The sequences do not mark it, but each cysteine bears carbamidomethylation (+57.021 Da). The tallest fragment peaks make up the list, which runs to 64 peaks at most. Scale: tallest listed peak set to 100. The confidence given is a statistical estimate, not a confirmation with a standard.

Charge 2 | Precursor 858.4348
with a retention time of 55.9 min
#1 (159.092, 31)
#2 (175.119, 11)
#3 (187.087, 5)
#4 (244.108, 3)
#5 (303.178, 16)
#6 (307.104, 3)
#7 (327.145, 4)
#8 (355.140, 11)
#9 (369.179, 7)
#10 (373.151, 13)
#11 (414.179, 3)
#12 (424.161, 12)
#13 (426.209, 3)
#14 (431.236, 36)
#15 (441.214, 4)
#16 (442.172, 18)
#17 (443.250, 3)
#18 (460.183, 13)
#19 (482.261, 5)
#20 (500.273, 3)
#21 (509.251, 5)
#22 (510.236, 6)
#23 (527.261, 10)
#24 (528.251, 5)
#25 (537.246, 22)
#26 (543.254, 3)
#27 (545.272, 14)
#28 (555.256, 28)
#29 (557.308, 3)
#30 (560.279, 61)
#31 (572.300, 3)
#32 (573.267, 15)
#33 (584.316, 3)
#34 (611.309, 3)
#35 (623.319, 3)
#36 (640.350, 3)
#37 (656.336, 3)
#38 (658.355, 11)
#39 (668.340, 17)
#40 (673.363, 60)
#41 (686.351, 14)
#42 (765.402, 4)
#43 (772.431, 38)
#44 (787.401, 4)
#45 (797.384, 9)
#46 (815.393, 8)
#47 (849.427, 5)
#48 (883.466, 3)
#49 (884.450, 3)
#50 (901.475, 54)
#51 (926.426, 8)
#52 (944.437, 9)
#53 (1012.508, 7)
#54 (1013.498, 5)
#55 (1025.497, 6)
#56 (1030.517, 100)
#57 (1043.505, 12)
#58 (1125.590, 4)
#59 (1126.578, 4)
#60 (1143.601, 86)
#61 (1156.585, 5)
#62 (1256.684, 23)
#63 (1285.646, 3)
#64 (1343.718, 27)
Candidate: EGWSLLEEVLEQQR
Match probability: 99%
Could also be: none in contention
Mods: none | Molecular formula: C75H118N20O26 | Precursor neutral mass: 1714.855 Da | Order not fixed by the main ion series: E1-G2
Peak labels: 159.092 [immonium W], 175.119 [y1+], 244.108 [internal-GW], 303.178 [y2+], 355.140 [b3-H2O+], 373.151 [b3+], 431.236 [y3+], 442.172 [b4-H2O+], 443.250 [internal-SLLE], 460.183 [b4+], 543.254 [y4-NH3+], 545.272 [a5+], 555.256 [b5-H2O+], 560.279 [y4+], 572.300 [y9++], 573.267 [b5+], 656.336 [y5-NH3+], 658.355 [a6+], 668.340 [b6-H2O+], 673.363 [y5+], 686.351 [b6+], 765.402 [y12++], 772.431 [y6+], 787.401 [a7+], 797.384 [b7-H2O+], 815.393 [b7+], 849.427 [precursor-H2O++], 883.466 [y7-H2O+], 884.450 [y7-NH3+], 901.475 [y7+], 926.426 [b8-H2O+], 944.437 [b8+], 1012.508 [y8-H2O+], 1013.498 [y8-NH3+], 1025.497 [b9-H2O+], 1030.517 [y8+], 1043.505 [b9+], 1125.590 [y9-H2O+], 1126.578 [y9-NH3+], 1143.601 [y9+], 1156.585 [b10+], 1256.684 [y10+], 1343.718 [y11+]

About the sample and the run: The fragments were produced by HCD. The peptides are synthetic standards.